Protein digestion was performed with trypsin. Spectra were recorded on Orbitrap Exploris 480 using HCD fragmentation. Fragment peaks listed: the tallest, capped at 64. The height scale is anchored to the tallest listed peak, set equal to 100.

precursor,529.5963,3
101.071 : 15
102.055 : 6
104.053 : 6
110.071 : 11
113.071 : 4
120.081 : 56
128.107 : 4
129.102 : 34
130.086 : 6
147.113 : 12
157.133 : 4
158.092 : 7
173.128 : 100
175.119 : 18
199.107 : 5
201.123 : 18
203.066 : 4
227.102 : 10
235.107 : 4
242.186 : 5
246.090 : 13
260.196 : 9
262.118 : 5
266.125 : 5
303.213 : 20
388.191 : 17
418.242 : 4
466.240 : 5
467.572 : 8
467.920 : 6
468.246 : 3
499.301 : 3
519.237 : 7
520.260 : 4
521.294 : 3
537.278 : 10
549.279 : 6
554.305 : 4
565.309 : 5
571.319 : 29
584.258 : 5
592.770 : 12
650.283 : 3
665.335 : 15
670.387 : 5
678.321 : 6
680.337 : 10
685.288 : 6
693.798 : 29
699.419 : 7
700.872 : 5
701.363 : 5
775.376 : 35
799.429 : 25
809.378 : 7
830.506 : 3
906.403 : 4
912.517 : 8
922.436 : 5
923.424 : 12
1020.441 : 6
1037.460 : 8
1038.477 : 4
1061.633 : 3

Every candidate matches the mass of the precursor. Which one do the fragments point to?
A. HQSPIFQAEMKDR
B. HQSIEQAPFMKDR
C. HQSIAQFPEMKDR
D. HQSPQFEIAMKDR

C, that is, HQSIAQFPEMKDR. The counts of b and y ions that match are 5 for A, 5 for B, 11 for C and 4 for D.

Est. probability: 0.98
Fragment ions: 120.081 = imm(F) | 775.376 = y6 | 175.119 = y1 | 388.191 = y6(2+) | 665.335 = b6 | 101.071 = imm(Q) | 110.071 = imm(H) | 537.278 = b5 | 158.092 = y1-17 | 678.321 = y5 | 102.055 = imm(E) | 549.279 = y4 | 104.053 = imm(M) | 922.436 = y7 | 266.125 = b2 | 466.240 = b4 | 418.242 = y3
Probably mixed in: TVSDFNNEDFDKR, charge 3, m/z 529.57; its peaks: 201.123 = b2 | 303.213 = y2 | 565.309 = y4 | 680.337 = y5 | 809.378 = y6 | 923.424 = y7 | 1037.460 = y8